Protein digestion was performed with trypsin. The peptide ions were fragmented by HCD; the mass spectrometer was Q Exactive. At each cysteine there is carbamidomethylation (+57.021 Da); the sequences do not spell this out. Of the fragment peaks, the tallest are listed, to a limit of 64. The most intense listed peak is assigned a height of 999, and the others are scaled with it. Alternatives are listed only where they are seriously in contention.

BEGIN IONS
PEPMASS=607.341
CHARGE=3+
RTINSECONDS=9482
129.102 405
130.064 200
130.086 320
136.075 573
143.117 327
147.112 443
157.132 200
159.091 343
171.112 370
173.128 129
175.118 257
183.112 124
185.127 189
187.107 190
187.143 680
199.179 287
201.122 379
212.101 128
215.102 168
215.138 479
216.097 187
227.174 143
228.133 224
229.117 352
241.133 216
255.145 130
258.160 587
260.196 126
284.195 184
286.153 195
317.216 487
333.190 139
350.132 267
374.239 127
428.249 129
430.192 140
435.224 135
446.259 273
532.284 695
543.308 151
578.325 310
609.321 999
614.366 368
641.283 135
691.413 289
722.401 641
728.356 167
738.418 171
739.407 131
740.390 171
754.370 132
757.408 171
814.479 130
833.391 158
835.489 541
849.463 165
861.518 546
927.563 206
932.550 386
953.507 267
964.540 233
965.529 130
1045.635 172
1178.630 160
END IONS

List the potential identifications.
TLLNTVDVELIYEGIK
How sure: 99%

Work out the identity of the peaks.
y5 (609.321) | a2 (187.143) | y6 (722.401) | Imm-Y (136.075) | y7 (835.489) | y3 (317.216) | b2 (215.138) | y1 (147.112) | y1-H2O (129.102) | y1-NH3 (130.086) | y4 (446.259) | int. YEG (350.132) | y8 (964.540) | b7 (757.408) | y10 (1178.630) | b5 (543.308) | int. NTVD (430.192) | y4-H2O (428.249) | y2 (260.196)

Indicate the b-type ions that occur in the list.
b2, b5 and b7.